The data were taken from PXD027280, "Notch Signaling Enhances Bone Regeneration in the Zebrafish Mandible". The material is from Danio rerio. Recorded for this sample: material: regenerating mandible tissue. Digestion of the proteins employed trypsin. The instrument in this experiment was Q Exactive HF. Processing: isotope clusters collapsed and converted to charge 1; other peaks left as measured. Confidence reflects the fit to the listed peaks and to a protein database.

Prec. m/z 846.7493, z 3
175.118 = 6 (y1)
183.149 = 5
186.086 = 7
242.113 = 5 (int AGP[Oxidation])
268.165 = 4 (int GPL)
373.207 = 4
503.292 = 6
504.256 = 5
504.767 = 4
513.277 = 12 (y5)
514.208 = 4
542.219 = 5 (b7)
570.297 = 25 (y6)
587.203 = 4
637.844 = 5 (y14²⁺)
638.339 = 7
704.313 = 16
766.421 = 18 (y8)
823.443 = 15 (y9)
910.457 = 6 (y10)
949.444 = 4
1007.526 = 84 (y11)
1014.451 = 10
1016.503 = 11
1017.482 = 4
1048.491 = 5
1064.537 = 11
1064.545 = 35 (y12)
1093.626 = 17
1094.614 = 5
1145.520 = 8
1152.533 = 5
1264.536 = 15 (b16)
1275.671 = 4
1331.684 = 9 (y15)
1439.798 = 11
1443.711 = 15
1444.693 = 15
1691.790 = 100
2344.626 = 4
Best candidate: GDAGP[Oxidation]AGPAGPAGNTGPLGPSGPVGPP[Oxidation]GAR [very weak, 35%]